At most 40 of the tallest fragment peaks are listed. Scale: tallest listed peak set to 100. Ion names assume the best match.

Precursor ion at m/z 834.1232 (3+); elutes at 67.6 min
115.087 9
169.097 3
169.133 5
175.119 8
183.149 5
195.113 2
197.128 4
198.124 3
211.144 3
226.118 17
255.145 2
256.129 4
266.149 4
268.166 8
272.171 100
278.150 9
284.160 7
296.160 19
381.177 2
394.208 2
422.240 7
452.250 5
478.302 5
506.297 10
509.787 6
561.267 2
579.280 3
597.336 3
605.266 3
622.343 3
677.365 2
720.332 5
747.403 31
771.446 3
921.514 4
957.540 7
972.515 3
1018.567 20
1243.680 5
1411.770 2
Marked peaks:
m/z 175.12: y1
m/z 272.17: y2
m/z 597.34: y5
m/z 921.51: y8
m/z 1018.57: y9
m/z 509.79: y9²⁺
m/z 1243.68: y11
m/z 622.34: y11²⁺
m/z 1411.77: y13
m/z 255.15: y2-NH3
m/z 381.18: b4-NH3
m/z 579.28: b6-NH3
m/z 169.10: int(PA)
m/z 169.13: int(PV-CO)
m/z 183.15: int(PI-CO)
m/z 195.11: int(PP)
m/z 197.13: int(PV)
m/z 198.12: int(PQ-CO)
m/z 211.14: int(PI)
m/z 226.12: int(PQ)
m/z 256.13: int(SPA)
m/z 266.15: int(PAP)
m/z 278.15: int(TPP-H2O)
m/z 284.16: int(PVS)
m/z 296.16: int(TPP)
m/z 394.21: int(PAPQ)
m/z 422.24: int(QPPV)
m/z 452.25: int(PVSPA)
m/z 506.30: int(PPTPI)
Match: QATPPTPIPVSPAPQPPVQPLDPR (0.90)
Precursor mass error: -0.3 ppm
Intensity explained: 78%
Bond coverage: 7 of 23
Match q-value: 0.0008
Neutral mass: 2499.348 Da
Residues the ladder does not order: Q1-S11, P12-A13, P14-Q15, P17-Q19, P20-D22

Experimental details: This sample is of Synechococcus elongatus PCC 7942 = FACHB-805 origin. Sample conditions: strain: PCC 7942; material: isolated thylakoid membranes; genotype: wild type; medium: BG11; treatment: growth light (40 µmol photons m-2 s-1); time: 14 days. Proteins were subjected to digestion with trypsin. Which instrument? Q Exactive.